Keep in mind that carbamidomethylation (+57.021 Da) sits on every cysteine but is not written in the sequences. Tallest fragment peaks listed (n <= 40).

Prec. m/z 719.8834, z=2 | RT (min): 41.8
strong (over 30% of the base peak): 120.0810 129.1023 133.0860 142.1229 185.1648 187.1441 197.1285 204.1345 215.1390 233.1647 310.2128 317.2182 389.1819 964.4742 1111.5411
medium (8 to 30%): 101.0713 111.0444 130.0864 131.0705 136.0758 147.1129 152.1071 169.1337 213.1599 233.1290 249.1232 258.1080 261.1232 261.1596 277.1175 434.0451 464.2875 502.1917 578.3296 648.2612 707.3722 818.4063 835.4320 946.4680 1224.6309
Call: LTIFEQENFLGK
Reliability: 99%
Modified residues: none
Elemental formula: C67H103N15O20
Calculated monoisotopic mass: 1437.7504 Da
Protein match: Beta-crystallin A4 (CRYBA4, P53673)
Protein positions: 107-118
Neutral mass: 1437.752 Da
Assigned peaks: 147.1129 (y1), 204.1345 (y2), 317.2182 (y3), 464.2875 (y4), 578.3296 (y5), 707.3722 (y6), 835.4320 (y7), 964.4742 (y8), 1111.5411 (y9), 1224.6309 (y10), 215.1390 (b2), 129.1023 (y1-H2O), 130.0864 (y1-NH3), 818.4063 (y7-NH3), 946.4680 (y8-H2O), 197.1285 (b2-H2O), 310.2128 (b3-H2O), 187.1441 (a2), 233.1647 (internal-IF-CO), 249.1232 (internal-FE-CO), 258.1080 (internal-EQ), 261.1596 (internal-IF), 277.1175 (internal-FE), 101.0713 (Q immonium), 120.0810 (F immonium)

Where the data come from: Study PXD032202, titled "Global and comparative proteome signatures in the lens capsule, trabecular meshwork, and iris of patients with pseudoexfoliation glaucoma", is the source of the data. Organism: Homo sapiens. Label-free proteomics of human eye tissues (lens capsule, trabecular meshwork, iris) from patients with pseudoexfoliation, pseudoexfoliation glaucoma and controls. The design compares glaucoma with pseudoexfoliation and with controls to find protein markers. Sample details: clinical group: pseudoexfoliation glaucoma. Protease: trypsin. The instrument in this experiment was Q Exactive; ions were fragmented by HCD.